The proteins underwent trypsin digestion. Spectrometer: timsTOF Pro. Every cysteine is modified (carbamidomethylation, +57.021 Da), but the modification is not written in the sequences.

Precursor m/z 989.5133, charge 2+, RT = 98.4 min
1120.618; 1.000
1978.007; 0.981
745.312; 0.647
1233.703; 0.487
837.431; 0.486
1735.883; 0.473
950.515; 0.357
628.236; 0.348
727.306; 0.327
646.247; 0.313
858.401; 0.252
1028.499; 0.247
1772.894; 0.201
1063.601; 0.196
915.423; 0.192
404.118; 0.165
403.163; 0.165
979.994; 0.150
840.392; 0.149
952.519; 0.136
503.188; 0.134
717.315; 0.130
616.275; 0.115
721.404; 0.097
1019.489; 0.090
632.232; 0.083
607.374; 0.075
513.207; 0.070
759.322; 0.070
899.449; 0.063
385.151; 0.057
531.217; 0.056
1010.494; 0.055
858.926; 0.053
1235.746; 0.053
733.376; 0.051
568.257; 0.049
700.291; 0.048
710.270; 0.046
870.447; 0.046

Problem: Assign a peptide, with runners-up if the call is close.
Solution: EICQDVLGLLDDYLIAK (0.99)

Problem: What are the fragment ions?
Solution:
607.374 → y5
837.431 → y7 +DD
950.515 → y8 +L
1063.601 → y9 +L
1120.618 → y10 +G
1233.703 → y11 +L
1735.883 → y15
403.163 → b3 +EIC
531.217 → b4 +Q
646.247 → b5 +D
745.312 → b6 +V
858.401 → b7 +L
915.423 → b8 +G
1028.499 → b9 +L
385.151 → b3-H2O
513.207 → b4-H2O
628.236 → b5-H2O
727.306 → b6-H2O
840.392 → b7-H2O
1010.494 → b9-H2O
717.315 → a6
1978.007 → p
503.188 → int. CQDV